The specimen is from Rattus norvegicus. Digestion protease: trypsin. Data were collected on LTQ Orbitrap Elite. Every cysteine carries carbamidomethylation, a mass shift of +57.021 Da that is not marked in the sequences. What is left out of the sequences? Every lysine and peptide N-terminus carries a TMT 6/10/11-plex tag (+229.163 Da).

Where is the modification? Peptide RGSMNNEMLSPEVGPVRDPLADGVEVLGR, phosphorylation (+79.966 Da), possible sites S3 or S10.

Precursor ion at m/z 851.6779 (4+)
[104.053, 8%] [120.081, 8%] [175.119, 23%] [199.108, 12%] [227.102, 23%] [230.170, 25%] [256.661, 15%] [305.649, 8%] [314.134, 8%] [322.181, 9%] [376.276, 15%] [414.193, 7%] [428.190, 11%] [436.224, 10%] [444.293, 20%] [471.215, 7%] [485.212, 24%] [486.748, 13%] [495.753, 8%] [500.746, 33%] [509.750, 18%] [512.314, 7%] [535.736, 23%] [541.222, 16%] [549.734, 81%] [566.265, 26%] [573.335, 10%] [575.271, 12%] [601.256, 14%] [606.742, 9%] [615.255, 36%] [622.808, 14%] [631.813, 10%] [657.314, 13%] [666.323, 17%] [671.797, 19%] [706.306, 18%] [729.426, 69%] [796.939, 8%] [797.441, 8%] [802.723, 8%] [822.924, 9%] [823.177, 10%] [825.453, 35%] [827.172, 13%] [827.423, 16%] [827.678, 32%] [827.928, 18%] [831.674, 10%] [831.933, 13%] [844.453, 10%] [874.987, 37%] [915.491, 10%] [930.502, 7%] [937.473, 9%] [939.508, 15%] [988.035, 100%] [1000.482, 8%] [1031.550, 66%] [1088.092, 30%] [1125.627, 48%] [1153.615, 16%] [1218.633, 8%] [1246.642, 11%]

Ion(s) b7++ at 549.734, b8++ at 615.255 and y20++ at 1031.550: match for S3, no match for S10. The modification sits at S3, so the peptide is RGS[Phospho]MNNEMLSPEVGPVRDPLADGVEVLGR.

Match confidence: 0.99
What each peak is: 988.035 = y19++; 549.734 = b7++; 729.426 = y7+; 1031.550 = y20++; 1125.627 = y11+; 874.987 = y17++; 615.255 = b8++; 825.453 = y16++; 500.746 = b7-H3PO4++; 1088.092 = y21++; 566.265 = b8-H3PO4++; 230.170 = intact tag; 485.212 = b6++; 227.102 = int(PE); 175.119 = y1+; 444.293 = y4+; 671.797 = b9++; 706.306 = b10-H2O++; 666.323 = b10-H3PO4++; 541.222 = b7-NH3++; 827.423 = y8-NH3+; 1153.615 = y22++; 939.508 = y18++; 256.661 = b3-H3PO4++; 622.808 = b9-H3PO4++; 827.172 = precursor-H3PO4++++; 199.108 = int(PE-CO); 428.190 = b5++; 573.335 = y5+; 915.491 = y9+; 436.224 = b6-H3PO4++; 844.453 = y8+; 606.742 = b8-NH3++; 322.181 = b4-H3PO4++; 797.441 = y15++ iso1; 314.134 = int(SPE); 104.053 = imm. M; 1000.482 = b7-H3PO4+; 305.649 = b3++; 796.939 = y15++; 930.502 = y18-H2O++; 512.314 = b3-H3PO4+